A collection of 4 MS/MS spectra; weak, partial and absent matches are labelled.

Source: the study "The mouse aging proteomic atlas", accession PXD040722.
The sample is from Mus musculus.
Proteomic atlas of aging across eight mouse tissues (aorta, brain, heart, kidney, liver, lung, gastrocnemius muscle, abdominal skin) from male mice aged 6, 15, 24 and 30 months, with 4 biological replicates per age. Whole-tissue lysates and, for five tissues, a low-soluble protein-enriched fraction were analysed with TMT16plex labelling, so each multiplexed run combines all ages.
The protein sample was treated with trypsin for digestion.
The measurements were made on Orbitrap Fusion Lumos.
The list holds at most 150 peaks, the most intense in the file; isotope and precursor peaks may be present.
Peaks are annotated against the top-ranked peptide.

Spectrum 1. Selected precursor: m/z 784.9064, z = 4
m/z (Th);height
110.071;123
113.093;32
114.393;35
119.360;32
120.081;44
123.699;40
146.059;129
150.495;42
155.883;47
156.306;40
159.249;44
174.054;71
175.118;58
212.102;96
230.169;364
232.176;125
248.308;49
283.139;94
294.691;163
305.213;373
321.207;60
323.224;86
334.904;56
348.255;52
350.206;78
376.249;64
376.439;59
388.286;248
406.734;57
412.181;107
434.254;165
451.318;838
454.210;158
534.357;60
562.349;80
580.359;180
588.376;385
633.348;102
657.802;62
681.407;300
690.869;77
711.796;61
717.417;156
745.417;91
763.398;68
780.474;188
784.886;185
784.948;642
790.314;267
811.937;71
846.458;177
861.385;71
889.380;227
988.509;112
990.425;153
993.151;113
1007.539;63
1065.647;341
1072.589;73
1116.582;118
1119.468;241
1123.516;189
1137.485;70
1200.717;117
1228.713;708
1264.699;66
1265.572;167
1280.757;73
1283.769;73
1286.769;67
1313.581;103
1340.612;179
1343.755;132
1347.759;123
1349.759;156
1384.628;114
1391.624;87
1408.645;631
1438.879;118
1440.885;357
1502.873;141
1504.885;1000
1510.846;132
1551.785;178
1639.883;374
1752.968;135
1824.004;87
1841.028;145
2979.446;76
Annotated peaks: 451.318 = y1+, 1228.713 = b5+, 588.376 = y2+, 1639.883 = b9+, 305.213 = intact tag, 1065.647 = b4+, 1123.516 = y6+, 846.458 = y4+, 434.254 = b1+, 294.691 = y2++, 717.417 = y3+, 1752.968 = b10+, 1510.846 = b8+, 110.071 = imm H, 1200.717 = a5+, 1384.628 = y8+, 412.181 = int(PNAE), 1313.581 = y7+, 633.348 = b3+, 283.139 = int(PNA), 1824.004 = b11+, 350.206 = y3-H2O++, 811.937 = b9-NH3++, 1007.539 = b12++
Hits:
- [+304.2071]-EAQK[+304.2071]YPNAELAW[+3.9949]C[+45.9877]QEEHK[+304.2071]	40%
- something else	60%

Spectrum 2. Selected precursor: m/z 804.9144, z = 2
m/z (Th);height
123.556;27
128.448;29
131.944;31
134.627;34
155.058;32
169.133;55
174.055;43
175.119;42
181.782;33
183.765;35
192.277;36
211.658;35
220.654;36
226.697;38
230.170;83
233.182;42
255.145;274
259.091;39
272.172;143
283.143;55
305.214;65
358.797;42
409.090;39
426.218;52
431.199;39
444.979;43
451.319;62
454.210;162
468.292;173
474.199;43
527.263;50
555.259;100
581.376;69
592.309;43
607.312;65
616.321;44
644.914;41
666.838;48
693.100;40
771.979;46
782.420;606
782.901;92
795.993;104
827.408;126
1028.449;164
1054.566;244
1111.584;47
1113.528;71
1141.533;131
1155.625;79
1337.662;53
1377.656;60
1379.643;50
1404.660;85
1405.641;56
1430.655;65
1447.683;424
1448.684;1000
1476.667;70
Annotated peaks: 782.420 = y6-NH3+, 255.145 = y2-NH3+, 1054.566 = y9+, 468.292 = y4+, 1028.449 = b6+, 454.210 = b1+, 272.172 = y2+, 1141.533 = b7+, 555.259 = b2+, 1155.625 = y10+, 581.376 = y5+, 305.214 = intact tag, 1337.662 = b9+, 426.218 = a1+, 527.263 = a2+, 474.199 = int(PTGW[+31.9898]), 175.119 = y1+
Hits:
- [+304.2071]-C[+45.9877]TPTGW[+31.9898]IPVPR	40%
- something else	60%

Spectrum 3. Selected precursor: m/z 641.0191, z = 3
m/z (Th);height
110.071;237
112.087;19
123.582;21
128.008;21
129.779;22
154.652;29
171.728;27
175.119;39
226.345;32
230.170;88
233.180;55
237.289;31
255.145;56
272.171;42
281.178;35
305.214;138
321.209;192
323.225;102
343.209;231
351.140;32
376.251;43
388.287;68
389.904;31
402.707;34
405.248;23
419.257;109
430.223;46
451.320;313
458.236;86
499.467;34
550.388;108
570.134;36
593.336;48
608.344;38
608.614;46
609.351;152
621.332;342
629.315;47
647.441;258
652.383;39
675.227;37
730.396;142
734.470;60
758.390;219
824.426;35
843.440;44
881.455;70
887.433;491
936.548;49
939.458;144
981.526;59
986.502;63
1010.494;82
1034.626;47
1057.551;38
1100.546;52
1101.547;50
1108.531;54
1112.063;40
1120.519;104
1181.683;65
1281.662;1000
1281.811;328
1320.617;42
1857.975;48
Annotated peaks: 887.433 = b4+, 621.332 = b2+, 451.320 = y1+, 647.441 = y3+, 110.071 = imm H, 758.390 = b3+, 730.396 = a3+, 305.214 = intact tag, 419.257 = b1+, 550.388 = y2+, 986.502 = b5+, 734.470 = y4+, 1100.546 = b6+, 1101.547 = b6+ 13C, 593.336 = a2+, 1034.626 = y7+
Hits:
- (tmtpro)-NW(ox)HEVNSSPVK(tmtpro)	75%
- something else	25%

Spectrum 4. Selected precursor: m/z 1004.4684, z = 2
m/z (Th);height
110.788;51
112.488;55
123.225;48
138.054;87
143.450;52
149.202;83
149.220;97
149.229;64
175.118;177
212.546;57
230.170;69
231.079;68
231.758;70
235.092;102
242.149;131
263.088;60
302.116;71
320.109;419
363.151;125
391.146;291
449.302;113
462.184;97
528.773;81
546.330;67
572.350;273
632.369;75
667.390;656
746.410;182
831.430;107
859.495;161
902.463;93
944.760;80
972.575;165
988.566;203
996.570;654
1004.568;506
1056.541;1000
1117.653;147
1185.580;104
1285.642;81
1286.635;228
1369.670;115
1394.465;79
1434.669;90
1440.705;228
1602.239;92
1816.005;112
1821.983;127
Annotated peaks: 1056.541 = y11+, 320.109 = b3+, 391.146 = b4+, 572.350 = y5+, 1286.635 = y13+, 1440.705 = y15-CH4SO+, 175.118 = y1+, 242.149 = int(IGA), 363.151 = a4+, 1369.670 = y14-CH4SO+, 831.430 = y8+, 1185.580 = y12+, 235.092 = a2+, 902.463 = y9+, 528.773 = y11++, 263.088 = b2+
Hits:
- C[+45.9877]IGAIAM[+15.9949]TEPGAGSDLQGVR	90%